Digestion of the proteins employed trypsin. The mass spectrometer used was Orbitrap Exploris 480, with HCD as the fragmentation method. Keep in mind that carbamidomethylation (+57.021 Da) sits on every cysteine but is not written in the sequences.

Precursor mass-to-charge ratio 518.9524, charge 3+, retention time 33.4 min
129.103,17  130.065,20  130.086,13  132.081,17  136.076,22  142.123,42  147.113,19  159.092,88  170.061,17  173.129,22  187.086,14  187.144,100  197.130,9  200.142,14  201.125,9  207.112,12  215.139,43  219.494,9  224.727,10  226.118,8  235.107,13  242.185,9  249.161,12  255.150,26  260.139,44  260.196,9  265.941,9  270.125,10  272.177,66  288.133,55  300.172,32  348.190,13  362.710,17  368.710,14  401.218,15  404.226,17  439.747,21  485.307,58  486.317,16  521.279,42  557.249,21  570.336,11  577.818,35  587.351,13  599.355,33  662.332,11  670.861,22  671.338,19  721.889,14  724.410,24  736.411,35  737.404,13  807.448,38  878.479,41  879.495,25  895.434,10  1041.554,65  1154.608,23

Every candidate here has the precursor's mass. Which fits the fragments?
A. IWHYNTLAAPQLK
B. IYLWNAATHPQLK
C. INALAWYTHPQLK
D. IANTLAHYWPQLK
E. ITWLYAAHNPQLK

Option E. Matched b and y ions stand at 4 for A, 3 for B, 3 for C, 3 for D and 16 for E.

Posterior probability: 99%
Peak identities: [(129.103, "y1-H2O"), (130.086, "y1-NH3"), (136.076, "imm Y"), (147.113, "y1"), (159.092, "imm W"), (187.144, "a2"), (197.130, "b2-H2O"), (207.112, "int. YA-CO"), (215.139, "b2"), (226.118, "int. PQ"), (235.107, "int. YA"), (242.185, "y2-H2O"), (260.139, "int. TW-CO"), (260.196, "y2"), (270.125, "int. TW-H2O"), (272.177, "int. WL-CO"), (288.133, "int. TW"), (300.172, "int. WL"), (348.190, "int. LYA"), (368.710, "y6++"), (401.218, "b3"), (404.226, "y7++"), (439.747, "y8++"), (485.307, "y4"), (521.279, "y9++"), (577.818, "y10++"), (599.355, "y5"), (670.861, "y11++"), (736.411, "y6"), (807.448, "y7"), (878.479, "y8"), (1041.554, "y9")]